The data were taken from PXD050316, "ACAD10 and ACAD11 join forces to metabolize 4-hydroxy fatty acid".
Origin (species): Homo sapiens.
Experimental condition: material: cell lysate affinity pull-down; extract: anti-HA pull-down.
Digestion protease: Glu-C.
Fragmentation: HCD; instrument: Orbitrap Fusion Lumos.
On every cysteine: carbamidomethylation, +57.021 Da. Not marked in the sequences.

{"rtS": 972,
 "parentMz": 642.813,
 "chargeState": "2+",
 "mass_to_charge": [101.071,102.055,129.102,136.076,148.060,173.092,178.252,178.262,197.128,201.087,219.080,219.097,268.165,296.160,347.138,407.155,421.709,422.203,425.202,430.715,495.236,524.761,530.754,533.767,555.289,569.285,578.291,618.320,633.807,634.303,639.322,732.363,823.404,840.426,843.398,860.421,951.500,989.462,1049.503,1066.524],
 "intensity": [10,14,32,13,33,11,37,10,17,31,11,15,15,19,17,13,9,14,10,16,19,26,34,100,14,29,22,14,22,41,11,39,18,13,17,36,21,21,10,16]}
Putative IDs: {"(pyro)-QLAEQNRKDAE": "secure, 99%"}
PTMs: cyclisation to pyroglutamate on the N-terminus
Calculated monoisotopic mass: 1283.6106 Da
Cleavages seen: 9 of 10
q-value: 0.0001
Taxon: Homo sapiens
Order not fixed by the main ion series: Q1-L2
Explained peaks:
101.071	imm(Q)
102.055	imm(E)
148.060	y1
197.128	a2
201.087	y2-H2O
219.097	y2
268.165	a3
296.160	b3
421.709	y7-H2O 2+
422.203	y7-NH3 2+
425.202	b4
430.715	y7 2+
495.236	y8 2+
524.761	b9-H2O 2+
530.754	y9 2+
533.767	b9 2+
569.285	b10 2+
578.291	y10-H2O 2+
618.320	y5
633.807	precursor-H2O 2+
634.303	precursor-NH3 2+
732.363	y6
823.404	b7
843.398	y7-NH3
860.421	y7
951.500	b8
989.462	y8
1049.503	b9-NH3
1066.524	b9